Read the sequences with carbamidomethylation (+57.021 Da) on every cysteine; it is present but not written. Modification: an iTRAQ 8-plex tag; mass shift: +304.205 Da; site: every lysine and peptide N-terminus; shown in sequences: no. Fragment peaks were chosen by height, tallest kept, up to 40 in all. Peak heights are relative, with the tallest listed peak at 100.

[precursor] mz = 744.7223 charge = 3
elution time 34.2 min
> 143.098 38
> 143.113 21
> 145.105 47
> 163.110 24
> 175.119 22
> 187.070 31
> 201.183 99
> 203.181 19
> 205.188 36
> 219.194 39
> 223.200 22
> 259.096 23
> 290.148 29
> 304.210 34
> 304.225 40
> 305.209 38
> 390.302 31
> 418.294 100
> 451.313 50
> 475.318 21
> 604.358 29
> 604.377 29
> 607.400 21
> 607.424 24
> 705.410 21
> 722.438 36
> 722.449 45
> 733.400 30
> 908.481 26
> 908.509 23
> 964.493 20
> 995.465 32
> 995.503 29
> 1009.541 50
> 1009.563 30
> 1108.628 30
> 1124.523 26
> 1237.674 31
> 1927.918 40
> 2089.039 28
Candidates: {"LGEEFDEVTADDRK": "99%"}
Precursor mass error: -3.6 ppm | Bond coverage: 11 of 13 | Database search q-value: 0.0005 | Protein: Cytosolic fatty-acid binding proteins domain-containing protein (FABP4, A0ABI7W7X0) | Position in protein: 67-80 | Taxon: Felis catus | Measured neutral mass: 2231.145 Da
Marked peaks: int GE at 187.070, y2^2 at 304.210, a1 at 390.302, b1 at 418.294, y1 at 451.313, b2 at 475.318, b3 at 604.358, y2 at 607.424, y3-17 at 705.410, y3 at 722.449, b4 at 733.400, y5 at 908.509, b6 at 995.503, y6 at 1009.563, y7 at 1108.628, b7 at 1124.523, y8 at 1237.674

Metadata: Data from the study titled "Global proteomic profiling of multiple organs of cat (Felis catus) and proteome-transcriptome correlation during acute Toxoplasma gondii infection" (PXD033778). Biological source: Felis catus. The sample: time: 7 days post-infection. Digestion: trypsin. MS used: TripleTOF 5600.